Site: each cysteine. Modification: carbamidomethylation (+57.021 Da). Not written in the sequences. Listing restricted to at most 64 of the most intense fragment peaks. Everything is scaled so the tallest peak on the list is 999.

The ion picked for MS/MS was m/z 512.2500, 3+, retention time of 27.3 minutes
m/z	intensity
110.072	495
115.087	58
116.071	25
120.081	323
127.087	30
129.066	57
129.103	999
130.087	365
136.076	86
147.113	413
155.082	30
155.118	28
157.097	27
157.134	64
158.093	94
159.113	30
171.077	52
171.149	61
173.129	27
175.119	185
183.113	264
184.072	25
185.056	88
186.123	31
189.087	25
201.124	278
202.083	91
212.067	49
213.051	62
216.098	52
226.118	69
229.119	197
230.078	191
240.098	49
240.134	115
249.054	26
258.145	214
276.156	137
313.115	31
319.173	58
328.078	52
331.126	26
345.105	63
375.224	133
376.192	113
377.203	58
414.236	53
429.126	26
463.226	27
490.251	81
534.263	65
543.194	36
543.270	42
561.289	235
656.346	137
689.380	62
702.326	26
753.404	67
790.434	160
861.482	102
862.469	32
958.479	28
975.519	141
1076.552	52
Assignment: LDNDTNATKADVEK as its M+1 isotope
Chance of being right: 55%
Could also be: LDN[Deamidated]DTNATKADVEK (35%)
Deamidation and a 13C precursor both add about 1 Da.
Protein: Formin-binding protein 1-like (FNBP1L, Q5T0N5)
Protein's organism: Homo sapiens
Measured neutral mass: 1533.728 Da (M+1 peak)
Annotation, taking the likeliest candidate: 129.10 -> y(1)-18 | 130.09 -> y(1)-17 | 147.11 -> y(1) | 201.12 -> a(2) | 229.12 -> b(2) | 258.15 -> y(2)-18 | 276.16 -> y(2) | 313.12 -> int. NDT-18 | 331.13 -> int. NDT | 345.11 -> int. DND | 375.22 -> y(3) | 414.24 -> int. KADV | 490.25 -> y(4) | 543.27 -> y(5)-18 | 561.29 -> y(5) | 689.38 -> y(6) | 702.33 -> y(13)-17^2+ | 790.43 -> y(7) | 861.48 -> y(8) | 958.48 -> y(9)-17 | 975.52 -> y(9) | 1076.55 -> y(10)

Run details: The biological source of the sample is Homo sapiens. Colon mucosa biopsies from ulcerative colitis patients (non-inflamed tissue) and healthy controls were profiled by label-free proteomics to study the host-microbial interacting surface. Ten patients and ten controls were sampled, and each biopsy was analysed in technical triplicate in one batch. Recorded for this sample: material: colon mucosa biopsy (sigmoid); clinical group: ulcerative colitis (non-inflamed tissue); method: nanoLC C18, Q Exactive Plus, positive DDA, label-free. Proteolytic enzyme: trypsin. Precursor fragmentation: HCD.